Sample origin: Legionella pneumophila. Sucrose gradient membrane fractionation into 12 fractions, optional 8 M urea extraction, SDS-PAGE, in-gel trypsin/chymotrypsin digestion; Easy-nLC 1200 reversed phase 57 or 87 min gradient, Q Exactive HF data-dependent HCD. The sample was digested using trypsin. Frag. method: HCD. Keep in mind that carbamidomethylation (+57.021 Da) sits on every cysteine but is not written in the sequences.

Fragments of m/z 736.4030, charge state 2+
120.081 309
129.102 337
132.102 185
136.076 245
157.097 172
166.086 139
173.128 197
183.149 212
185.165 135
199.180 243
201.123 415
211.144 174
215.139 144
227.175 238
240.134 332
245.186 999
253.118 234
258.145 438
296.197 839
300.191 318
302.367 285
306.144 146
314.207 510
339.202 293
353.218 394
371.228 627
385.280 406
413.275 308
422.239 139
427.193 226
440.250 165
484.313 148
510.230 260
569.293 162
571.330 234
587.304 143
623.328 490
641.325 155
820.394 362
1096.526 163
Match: GVTVETPNNTTILL
Certainty: 0.90
Modifications: none
Molecular formula: C64H110N16O23
Share of listed intensity explained: 35%
Protein match: Large ribosomal subunit protein uL6 (rplF, Q5ZYM8)
Residues: 122-135
Neutral mass: 1470.791 Da
Termini: one end was not made by the enzyme
Matched peaks:
* 132.102 = y1
* 245.186 = y2
* 157.097 = b2
* 258.145 = b3
* 587.304 = b6
* 227.175 = y2-H2O
* 240.134 = b3-H2O
* 339.202 = b4-H2O
* 569.293 = b6-H2O
* 1096.526 = b11-H2O
* 129.102 = a2
* 300.191 = int VTV
* 427.193 = int TPNN
* 641.325 = int PNNTTI